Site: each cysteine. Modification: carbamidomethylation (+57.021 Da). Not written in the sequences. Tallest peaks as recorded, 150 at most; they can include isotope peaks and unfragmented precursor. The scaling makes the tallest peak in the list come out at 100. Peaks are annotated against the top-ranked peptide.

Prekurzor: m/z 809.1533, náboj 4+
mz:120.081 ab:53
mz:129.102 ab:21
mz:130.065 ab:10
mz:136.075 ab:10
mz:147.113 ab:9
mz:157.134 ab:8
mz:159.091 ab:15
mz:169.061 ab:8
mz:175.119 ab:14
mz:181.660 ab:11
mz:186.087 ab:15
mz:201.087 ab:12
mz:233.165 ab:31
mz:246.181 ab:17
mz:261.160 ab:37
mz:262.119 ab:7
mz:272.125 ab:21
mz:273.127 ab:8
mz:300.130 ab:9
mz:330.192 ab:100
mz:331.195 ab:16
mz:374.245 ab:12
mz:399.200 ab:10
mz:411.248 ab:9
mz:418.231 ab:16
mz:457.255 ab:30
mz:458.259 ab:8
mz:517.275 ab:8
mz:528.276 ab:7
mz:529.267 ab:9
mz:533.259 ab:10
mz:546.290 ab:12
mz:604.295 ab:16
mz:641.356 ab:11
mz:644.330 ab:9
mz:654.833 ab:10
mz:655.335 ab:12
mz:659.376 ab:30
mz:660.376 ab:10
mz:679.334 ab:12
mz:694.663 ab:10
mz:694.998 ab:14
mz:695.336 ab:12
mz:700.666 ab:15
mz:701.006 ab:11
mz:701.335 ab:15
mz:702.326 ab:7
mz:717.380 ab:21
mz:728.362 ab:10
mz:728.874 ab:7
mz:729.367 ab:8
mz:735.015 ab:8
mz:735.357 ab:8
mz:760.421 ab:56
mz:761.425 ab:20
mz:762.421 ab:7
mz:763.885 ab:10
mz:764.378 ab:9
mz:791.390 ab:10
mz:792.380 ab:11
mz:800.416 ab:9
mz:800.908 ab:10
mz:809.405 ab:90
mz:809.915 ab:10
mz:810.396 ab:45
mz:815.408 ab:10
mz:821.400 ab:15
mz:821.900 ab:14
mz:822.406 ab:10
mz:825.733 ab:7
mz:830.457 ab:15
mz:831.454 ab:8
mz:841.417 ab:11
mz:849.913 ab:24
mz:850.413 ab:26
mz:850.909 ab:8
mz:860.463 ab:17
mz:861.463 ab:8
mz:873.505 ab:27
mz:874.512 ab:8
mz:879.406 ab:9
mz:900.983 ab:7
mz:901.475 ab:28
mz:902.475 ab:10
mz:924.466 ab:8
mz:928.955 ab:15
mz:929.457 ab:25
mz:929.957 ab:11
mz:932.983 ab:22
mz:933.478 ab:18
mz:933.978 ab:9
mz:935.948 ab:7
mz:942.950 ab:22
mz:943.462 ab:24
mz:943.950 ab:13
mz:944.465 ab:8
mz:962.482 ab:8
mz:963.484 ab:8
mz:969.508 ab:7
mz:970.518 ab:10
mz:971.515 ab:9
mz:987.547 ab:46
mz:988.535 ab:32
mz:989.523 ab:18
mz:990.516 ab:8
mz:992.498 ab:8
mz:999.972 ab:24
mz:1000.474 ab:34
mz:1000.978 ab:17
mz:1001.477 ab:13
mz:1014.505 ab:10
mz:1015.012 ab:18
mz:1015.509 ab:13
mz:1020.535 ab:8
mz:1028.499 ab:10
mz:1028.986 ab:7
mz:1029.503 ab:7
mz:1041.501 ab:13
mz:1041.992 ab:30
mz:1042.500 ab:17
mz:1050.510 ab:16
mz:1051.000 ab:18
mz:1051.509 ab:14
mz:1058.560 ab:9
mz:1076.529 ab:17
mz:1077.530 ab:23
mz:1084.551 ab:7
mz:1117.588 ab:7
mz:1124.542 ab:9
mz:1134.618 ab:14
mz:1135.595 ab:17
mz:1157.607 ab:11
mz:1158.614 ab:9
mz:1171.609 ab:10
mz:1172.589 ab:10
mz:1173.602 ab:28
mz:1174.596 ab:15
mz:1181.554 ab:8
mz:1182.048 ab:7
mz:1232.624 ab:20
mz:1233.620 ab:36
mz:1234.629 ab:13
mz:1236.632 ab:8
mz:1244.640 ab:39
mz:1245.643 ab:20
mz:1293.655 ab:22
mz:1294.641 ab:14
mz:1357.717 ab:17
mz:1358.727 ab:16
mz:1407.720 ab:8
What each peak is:
* 330.192 = y(6)(2+)
* 760.421 = y(7)
* 120.081 = imm. F
* 987.547 = y(9)
* 1000.474 = b(19)(2+) M+1
* 1041.992 = b(20)-NH3(2+)
* 659.376 = y(6)
* 873.505 = y(8)
* 850.413 = b(17)(2+) M+1
* 849.913 = b(17)(2+)
* 999.972 = b(19)(2+)
* 942.950 = b(18)(2+)
* 129.102 = y(1)-H2O
* 272.125 = int(GDV)
* 761.425 = y(7) M+1
* 1000.978 = b(19)(2+) M+2
* 1042.500 = b(20)-NH3(2+) M+1
* 246.181 = y(2)
* 418.231 = y(4)
* 1050.510 = b(20)(2+)
* 701.335 = b(20)(3+) M+2
* 821.400 = b(16)(2+)
* 700.666 = b(20)(3+)
* 159.091 = imm. W
* 1134.618 = y(10)
* 821.900 = b(16)(2+) M+1
* 1041.501 = b(20)-H2O(2+)
* 1001.477 = b(19)(2+) M+3
* 546.290 = y(5)
* 655.335 = b(13)(2+) M+1
* 701.006 = b(20)(3+) M+1
* 641.356 = y(6)-H2O
* 822.406 = b(16)(2+) M+2
* 1171.609 = b(12)
* 728.362 = b(14)(2+)
* 763.885 = b(15)(2+)
* 654.833 = b(13)(2+)
* 660.376 = y(6) M+1
* 970.518 = y(9)-NH3
* 644.330 = b(6)
* 147.113 = y(1)
* 971.515 = y(9)-NH3 M+1
* 529.267 = y(5)-NH3
* 963.484 = y(17)(2+)
* 273.127 = int(GDV) M+1
* 874.512 = y(8) M+1
* 850.909 = b(17)(2+) M+2
* 528.276 = y(5)-H2O
* 1117.588 = y(10)-NH3
Candidate: KLETGDQGASLAHFADGWNTFNLTLQGDVK
How sure: confident
Runners-up: none
Calculated mass: 3232.5789 Da
Cleavages seen: 18 of 29
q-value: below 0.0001
Protein match: ESX-1 secretion-associated protein EspB (espB, P9WJD9)
Precursor neutral mass: 3232.584 Da

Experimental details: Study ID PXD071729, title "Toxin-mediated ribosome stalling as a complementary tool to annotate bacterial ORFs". This sample is of Mycobacterium tuberculosis H37Rv origin. Protease used: trypsin. These spectra were measured on Orbitrap Eclipse.